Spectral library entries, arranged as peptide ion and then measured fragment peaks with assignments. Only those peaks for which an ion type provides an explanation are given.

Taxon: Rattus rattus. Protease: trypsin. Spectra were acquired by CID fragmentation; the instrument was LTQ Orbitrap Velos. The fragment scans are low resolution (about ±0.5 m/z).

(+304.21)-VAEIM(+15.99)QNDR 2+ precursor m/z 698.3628
- 376.40(23.3) (a1+)
- 404.33(100.0) (b1+ or y3+)
- 475.34(25.0) (b2+)
- 604.40(43.7) (b3+)
- 605.41(10.4) (b3+ isotope)
- 662.41(13.7) (y5-NH3+)
- 717.61(21.5) (b4+)
- 718.53(7.0) (b4+ isotope)
- 792.44(24.7) (y6+)
- 793.49(6.9) (y6+ isotope)
- 921.53(16.7) (y7+)
- 992.50(84.3) (y8+)
- 993.54(39.5) (y8+ isotope)
- 1221.69(18.4) (b8+)
- 1222.68(12.6) (b8+ isotope)
Confidence in the match: confident

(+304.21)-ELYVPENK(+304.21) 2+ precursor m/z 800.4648
- 406.34(3.8) (a1+)
- 433.35(3.6) (y1-H2O+)
- 434.34(44.7) (b1+)
- 435.38(5.6) (b1+ isotope)
- 451.37(13.6) (y1+)
- 519.38(7.2) (a2+)
- 547.37(40.6) (b2+)
- 565.38(25.0) (y2+)
- 682.48(22.7) (a3+)
- 692.45(4.5) (b3-H2O+)
- 710.48(100.0) (b3+)
- 711.49(18.7) (b3+ isotope)
- 773.49(9.0) (y4-H2O+)
- 774.51(11.4) (y4-NH3+)
- 809.57(71.5) (b4+)
- 810.58(21.2) (b4+ isotope)
- 890.62(33.8) (y5+)
- 891.61(8.9) (y5+ isotope)
- 1035.65(9.8) (b6+)
- 1053.67(25.9) (y6+)
- 1054.66(11.0) (y6+ isotope)
- 1149.67(4.9) (b7+)
- 1166.68(31.4) (y7+)
- 1167.68(17.2) (y7+ isotope)
Confidence in the match: confident